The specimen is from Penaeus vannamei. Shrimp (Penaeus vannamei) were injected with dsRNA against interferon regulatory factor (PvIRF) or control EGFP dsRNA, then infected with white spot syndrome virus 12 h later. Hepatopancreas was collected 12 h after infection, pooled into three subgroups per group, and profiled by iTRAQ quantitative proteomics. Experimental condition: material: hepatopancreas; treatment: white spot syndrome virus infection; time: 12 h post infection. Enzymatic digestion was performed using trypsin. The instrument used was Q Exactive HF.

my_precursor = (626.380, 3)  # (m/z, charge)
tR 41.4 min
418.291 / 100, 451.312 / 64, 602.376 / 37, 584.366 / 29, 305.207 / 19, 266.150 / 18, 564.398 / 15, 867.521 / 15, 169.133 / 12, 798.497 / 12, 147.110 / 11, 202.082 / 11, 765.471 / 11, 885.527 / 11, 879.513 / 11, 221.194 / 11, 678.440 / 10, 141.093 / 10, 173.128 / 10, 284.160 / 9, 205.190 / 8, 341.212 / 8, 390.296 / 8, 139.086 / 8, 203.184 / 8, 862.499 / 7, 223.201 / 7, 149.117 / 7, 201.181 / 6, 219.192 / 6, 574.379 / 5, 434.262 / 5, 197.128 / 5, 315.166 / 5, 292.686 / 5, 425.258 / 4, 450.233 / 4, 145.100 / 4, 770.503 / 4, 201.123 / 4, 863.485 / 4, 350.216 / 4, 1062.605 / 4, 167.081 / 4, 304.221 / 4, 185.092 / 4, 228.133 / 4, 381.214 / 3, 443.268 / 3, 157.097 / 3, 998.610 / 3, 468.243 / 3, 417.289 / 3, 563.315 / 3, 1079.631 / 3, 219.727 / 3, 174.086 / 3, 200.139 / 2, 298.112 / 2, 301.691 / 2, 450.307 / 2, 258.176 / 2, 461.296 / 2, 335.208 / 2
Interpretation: [iTRAQ8plex]-LPSPVSLNSNIK[iTRAQ8plex]
Certainty: almost certain
Next best: -
Formula: C70[13C]14H145N21[15N]2O24
Theoretical neutral mass: 1876.1243 Da
Matched intensity: 71%
Bond coverage: 9 of 11
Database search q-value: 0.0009
Neutral mass: 1876.118 Da
Peaks accounted for: b1 418.291 | y1 451.312 | b3 602.376 | b3-H2O 584.366 | int. SPV-H2O 266.150 | y2 564.398 | b6-H2O 867.521 | int. PV-CO 169.133 | b5 798.497 | int. NS 202.082 | y4 765.471 | b6 885.527 | y5 879.513 | y3 678.440 | int. SL-CO 173.128 | int. SPV 284.160 | a1 390.296 | a3 574.379 | int. PV 197.128 | int. SLN 315.166 | a5 770.503 | int. SL 201.123 | y7-NH3 1062.605 | int. PS-H2O 167.081 | int. PS 185.092 | int. LN 228.133 | int. PS-CO 157.097 | b7 998.610 | int. PSPVS 468.243 | y7 1079.631 | int. NS-CO 174.086 | int. LN-CO 200.139